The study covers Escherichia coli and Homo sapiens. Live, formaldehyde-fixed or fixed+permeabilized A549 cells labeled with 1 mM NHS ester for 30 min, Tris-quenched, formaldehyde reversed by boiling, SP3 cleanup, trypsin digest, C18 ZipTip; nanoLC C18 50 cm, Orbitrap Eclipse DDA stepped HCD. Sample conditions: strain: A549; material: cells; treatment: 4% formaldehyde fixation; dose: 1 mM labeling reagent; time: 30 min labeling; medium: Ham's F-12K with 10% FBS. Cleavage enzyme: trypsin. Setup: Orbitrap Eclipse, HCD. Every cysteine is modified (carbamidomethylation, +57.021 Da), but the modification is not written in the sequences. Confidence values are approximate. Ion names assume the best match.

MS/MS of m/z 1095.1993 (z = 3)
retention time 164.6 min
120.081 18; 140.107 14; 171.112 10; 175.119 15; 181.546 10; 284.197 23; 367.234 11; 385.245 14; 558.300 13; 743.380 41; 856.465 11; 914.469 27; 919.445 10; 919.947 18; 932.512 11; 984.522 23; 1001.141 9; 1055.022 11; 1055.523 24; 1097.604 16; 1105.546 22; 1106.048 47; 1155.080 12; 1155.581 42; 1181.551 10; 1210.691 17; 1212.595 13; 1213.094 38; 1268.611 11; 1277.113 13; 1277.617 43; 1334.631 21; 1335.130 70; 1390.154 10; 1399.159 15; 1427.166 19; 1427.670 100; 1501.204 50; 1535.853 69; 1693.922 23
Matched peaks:
120.081,imm(F)
171.112,b2
175.119,y1
284.197,b3
558.300,y5
914.469,y8
919.445,y16++
919.947,y16++ isotope
1055.022,y18++
1055.523,y18++ isotope
1105.546,y19++
1106.048,y19++ isotope
1155.080,y20++
1212.595,y21++
1268.611,y22-NH3++
1277.113,y22++
1334.631,y23++
1390.154,y24-NH3++
1427.166,y25++
Candidates:
  IGIFGQDEDVTSK[Propionyl]AFTGREFDELNPSAQR, probability 40%